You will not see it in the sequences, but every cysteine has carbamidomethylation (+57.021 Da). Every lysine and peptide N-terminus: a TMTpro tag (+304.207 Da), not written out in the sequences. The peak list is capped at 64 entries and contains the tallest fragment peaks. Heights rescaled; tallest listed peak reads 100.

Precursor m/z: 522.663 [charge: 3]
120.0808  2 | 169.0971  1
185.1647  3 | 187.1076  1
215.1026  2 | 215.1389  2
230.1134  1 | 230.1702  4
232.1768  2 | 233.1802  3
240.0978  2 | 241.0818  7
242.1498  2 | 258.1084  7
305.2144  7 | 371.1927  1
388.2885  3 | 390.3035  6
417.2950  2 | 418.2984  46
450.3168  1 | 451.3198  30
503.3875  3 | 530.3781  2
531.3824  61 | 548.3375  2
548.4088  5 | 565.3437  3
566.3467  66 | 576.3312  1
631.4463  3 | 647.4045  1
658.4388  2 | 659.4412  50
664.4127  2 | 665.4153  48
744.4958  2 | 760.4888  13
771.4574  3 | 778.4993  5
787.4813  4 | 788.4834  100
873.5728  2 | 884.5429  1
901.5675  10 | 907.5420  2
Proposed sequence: LIQEIVDK (0.99)
Elemental formula: C59[13C]14H126N12[15N]4O20
Monoisotopic mass: 1564.9685 Da
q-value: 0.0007
Order not shown by the fragments: none
Interpreted peaks: 187.1076 -> int VD-28; 215.1026 -> int VD; 230.1134 -> int QE-28; 240.0978 -> int QE-18; 242.1498 -> int IQ; 258.1084 -> int QE; 305.2144 -> intact tag; 371.1927 -> int IQE; 390.3035 -> a1; 418.2984 -> b1; 451.3198 -> y1; 503.3875 -> a2; 531.3824 -> b2; 548.3375 -> y2-18; 566.3467 -> y2; 631.4463 -> a3; 647.4045 -> y3-18; 659.4412 -> b3; 665.4153 -> y3; 760.4888 -> y4-18; 771.4574 -> b4-17; 778.4993 -> y4; 788.4834 -> b4; 873.5728 -> a5; 884.5429 -> b5-17; 901.5675 -> b5; 907.5420 -> y5

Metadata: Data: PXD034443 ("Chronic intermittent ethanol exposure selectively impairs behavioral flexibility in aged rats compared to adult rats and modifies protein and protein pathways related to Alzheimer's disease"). Sample organism: Rattus norvegicus. Sample details: material: hippocampus; time: aged (70 weeks old at start); tmt mix: ethanol gavage and water gavage rats; fraction: 6. Protease used: trypsin. The mass spectrometer used for acquisition was Q Exactive HF.